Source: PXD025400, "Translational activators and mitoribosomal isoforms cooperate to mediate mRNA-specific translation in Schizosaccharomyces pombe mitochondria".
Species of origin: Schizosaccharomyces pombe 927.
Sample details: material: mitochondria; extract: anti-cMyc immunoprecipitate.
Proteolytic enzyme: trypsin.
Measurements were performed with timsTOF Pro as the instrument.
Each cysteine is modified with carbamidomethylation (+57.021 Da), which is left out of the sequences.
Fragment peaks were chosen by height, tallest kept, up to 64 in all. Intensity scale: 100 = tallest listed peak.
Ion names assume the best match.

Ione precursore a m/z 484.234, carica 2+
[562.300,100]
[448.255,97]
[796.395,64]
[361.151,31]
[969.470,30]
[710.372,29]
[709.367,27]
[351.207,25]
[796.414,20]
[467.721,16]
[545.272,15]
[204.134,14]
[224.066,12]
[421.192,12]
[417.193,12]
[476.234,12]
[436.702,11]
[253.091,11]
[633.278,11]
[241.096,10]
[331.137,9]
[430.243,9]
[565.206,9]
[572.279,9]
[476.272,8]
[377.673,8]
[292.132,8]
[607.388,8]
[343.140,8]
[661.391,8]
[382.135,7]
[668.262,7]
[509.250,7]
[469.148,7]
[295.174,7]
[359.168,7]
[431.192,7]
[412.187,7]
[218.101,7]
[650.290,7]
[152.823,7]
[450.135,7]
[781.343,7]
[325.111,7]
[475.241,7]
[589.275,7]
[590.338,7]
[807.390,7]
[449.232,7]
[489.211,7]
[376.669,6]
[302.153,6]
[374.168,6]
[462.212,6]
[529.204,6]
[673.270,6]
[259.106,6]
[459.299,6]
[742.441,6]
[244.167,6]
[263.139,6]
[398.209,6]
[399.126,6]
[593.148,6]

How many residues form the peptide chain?
Length: 9 residues.

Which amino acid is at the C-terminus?
It is lysine (K).

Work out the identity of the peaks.
204.134 -> y2 | 351.207 -> y3 | 448.255 -> y4 | 562.300 -> y5 | 709.367 -> y6 | 796.395 -> y7 | 259.106 -> b3 | 430.243 -> y4-H2O | 545.272 -> y5-NH3 | 241.096 -> b3-H2O | 302.153 -> internal-PFG

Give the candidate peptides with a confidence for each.
GNSFNPFGK (prob. 99%)

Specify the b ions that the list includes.
b3.

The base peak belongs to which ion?
The ion observed at m/z 562.300 is y5. It represents the last 5 residues (NPFGK), charge 1+.

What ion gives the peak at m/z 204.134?
The ion y2 accounts for m/z 204.134: the last 2 residues (GK), charge 1+.

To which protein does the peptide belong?
Cytochrome b (cob, P05501), residues 315 to 323.